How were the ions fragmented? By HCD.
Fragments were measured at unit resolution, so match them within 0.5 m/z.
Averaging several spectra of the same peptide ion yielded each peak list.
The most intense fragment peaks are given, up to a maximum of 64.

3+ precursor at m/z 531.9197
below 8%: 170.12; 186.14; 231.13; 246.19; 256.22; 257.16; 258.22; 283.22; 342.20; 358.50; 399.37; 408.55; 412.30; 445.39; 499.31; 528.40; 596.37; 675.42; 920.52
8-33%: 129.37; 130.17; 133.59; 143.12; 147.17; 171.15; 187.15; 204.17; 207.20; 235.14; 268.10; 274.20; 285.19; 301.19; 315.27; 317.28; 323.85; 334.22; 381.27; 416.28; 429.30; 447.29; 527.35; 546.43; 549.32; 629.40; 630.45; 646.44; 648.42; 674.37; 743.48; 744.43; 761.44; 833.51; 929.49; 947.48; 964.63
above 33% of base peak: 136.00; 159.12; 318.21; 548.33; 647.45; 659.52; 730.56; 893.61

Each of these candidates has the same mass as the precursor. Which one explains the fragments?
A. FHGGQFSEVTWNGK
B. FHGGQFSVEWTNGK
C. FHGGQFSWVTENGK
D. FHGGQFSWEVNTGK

C - FHGGQFSWVTENGK. Matched b and y fragment ions: 16 for A, 15 for B, 21 for C and 16 for D.

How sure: 99%
Annotation:
ion	m/z
b2 2+	143.12
y1	147.17
Imm-W	159.12
y2-H2O	186.14
y2-NH3	187.15
y2	204.17
b2	285.19
y3-NH3	301.19
y3	318.21
b3	342.20
b7 2+ or b4-H2O	381.27
b4	399.37
y4-H2O	429.30
y4	447.29
a5	499.31
b5	527.35
b5 iso1	528.40
y5	548.33
y5 iso1	549.32
y6-H2O	629.40
y12-H2O 2+ or a6	646.44
y6	647.45
y6 iso1	648.42
b6	674.37
b6 iso1	675.42
b7	761.44
y7	833.51
y8	920.52
b8-H2O	929.49
b8	947.48